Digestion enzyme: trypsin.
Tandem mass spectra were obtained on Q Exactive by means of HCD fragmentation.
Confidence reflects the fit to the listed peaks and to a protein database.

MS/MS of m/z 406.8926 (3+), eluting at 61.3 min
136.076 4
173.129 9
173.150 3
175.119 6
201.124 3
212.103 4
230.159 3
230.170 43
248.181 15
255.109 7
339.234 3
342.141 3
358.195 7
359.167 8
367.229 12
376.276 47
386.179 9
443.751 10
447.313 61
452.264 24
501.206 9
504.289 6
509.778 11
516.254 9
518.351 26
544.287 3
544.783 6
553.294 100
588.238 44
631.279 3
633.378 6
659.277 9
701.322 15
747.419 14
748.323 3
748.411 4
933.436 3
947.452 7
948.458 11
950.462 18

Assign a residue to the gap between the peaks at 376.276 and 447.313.
Peak-to-peak difference 71.037; matches alanine (A), residue mass 71.037.

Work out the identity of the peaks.
ion	m/z
y8++	553.294
y2	447.313
y1	376.276
intact tag	230.170
y3	518.351
y6++	452.264
b6	701.322
y5	747.419
y7++	509.778
y6-NH3++	443.751
a2	173.129
DRN internal	386.179
DRND internal	501.206
SDR internal	359.167
y8-NH3++	544.783
y4	633.378
y8-H2O++	544.287
b2	201.124

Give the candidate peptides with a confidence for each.
ISDRNDAAK[TMT6plex] - 99%